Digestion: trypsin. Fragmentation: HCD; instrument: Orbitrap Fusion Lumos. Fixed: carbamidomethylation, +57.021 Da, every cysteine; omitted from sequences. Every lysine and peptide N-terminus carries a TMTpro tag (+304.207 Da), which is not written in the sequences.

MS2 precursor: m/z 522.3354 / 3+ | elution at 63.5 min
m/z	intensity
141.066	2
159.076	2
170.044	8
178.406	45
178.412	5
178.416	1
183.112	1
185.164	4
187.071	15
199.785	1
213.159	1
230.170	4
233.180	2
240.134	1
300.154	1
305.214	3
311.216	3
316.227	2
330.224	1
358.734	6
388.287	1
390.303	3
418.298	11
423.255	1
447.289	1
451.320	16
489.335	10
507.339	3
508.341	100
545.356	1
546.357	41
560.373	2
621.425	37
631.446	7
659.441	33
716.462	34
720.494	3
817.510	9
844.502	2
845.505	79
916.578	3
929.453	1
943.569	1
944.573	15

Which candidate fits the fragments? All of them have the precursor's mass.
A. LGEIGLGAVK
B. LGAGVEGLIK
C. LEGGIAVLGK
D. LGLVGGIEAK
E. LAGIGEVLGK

Choice E, LAGIGEVLGK.

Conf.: almost certain
Assigned peaks: 159.076 [int GE-CO], 185.164 [int VL-CO], 187.071 [int GE], 213.159 [int VL], 300.154 [int IGE], 305.214 [whole tag], 311.216 [y3++], 390.303 [a1], 418.298 [b1], 451.320 [y1], 489.335 [b2], 508.341 [y2], 546.357 [b3], 621.425 [y3], 631.446 [a4], 659.441 [b4], 716.462 [b5], 720.494 [y4], 817.510 [a6], 845.505 [b6], 916.578 [a7], 944.573 [b7]